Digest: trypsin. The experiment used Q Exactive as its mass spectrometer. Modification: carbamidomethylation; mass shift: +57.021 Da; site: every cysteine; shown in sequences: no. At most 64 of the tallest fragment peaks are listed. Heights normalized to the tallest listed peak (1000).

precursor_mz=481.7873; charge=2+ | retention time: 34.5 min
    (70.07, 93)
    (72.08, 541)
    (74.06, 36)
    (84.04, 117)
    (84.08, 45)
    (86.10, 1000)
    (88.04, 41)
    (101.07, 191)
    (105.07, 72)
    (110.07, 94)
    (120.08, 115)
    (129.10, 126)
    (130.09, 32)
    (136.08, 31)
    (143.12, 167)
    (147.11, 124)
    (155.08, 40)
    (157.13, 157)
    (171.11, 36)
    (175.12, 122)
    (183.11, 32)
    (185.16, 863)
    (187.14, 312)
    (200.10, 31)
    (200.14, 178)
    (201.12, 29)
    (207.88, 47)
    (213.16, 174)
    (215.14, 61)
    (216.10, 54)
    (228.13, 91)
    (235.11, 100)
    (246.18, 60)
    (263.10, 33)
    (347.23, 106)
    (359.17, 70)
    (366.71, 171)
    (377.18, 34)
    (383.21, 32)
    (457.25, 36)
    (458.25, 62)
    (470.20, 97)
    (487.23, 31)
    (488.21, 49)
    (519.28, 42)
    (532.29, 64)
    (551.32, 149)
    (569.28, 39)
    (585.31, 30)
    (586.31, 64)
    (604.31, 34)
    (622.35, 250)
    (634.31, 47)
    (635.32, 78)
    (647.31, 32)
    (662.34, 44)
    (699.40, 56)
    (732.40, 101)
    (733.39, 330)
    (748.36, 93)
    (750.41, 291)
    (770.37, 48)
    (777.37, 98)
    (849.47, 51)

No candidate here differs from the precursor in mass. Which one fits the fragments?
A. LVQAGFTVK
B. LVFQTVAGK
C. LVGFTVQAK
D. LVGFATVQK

It is A, LVQAGFTVK. b and y ions that find a matching peak: 8 for A, 4 for B, 4 for C and 4 for D.

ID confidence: high, 99%
Fragment assignments: V immonium (72.08), T immonium (74.06), Q-NH3 immonium (84.04), K-NH3 immonium (84.08), L/I immonium (86.10), Q immonium (101.07), F immonium (120.08), y1-H2O (129.10), y1-NH3 (130.09), y1 (147.11), internal TV-H2O (183.11), a2 (185.16), internal QA (200.10), internal VQ-CO (200.14), internal TV (201.12), b2 (213.16), internal VQ (228.13), y2 (246.18), y3 (347.23), y7-H2O^2 (366.71), internal AGFT (377.18), y5 (551.32), y6 (622.35), y7-H2O (732.40), y7-NH3 (733.39), y7 (750.41), y8 (849.47)